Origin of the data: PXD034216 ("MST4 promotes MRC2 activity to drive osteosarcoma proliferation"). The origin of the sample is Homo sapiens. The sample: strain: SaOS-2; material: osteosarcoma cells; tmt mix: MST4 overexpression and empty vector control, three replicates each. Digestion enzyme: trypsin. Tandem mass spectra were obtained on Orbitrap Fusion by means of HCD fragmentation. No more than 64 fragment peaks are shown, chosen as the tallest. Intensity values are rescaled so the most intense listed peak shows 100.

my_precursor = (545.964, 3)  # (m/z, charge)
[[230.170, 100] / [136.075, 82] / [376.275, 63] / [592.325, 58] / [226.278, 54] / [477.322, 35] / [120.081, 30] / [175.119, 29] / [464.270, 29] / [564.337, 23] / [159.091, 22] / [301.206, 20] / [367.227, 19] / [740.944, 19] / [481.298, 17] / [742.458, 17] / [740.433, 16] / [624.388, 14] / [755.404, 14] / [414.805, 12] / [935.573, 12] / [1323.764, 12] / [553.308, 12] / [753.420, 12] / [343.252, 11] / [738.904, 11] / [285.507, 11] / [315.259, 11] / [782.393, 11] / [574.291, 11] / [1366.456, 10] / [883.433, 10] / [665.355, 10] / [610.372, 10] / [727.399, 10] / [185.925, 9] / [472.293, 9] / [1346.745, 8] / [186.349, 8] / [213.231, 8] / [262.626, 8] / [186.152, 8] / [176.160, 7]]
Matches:
- [+229.1629]-AYQYQEFTK[+229.1629] | 99%
Modified residues: a TMT 6/10/11-plex tag on the N-terminus and a TMT 6/10/11-plex tag on K9 | Elemental formula: C71[13C]8H116N14[15N]2O21 | Calculated monoisotopic mass: 1634.8710 Da | Explained intensity: 51% | Backbone bonds with an ion: 7 of 8 | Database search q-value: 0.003 | Measured neutral mass: 1634.870 Da
Assigned peaks:
- 120.081: imm(F)
- 136.075: imm(Y)
- 230.170: whole tag
- 301.206: b1
- 376.275: y1
- 464.270: b2
- 477.322: y2
- 564.337: a3
- 592.325: b3
- 624.388: y3
- 753.420: y4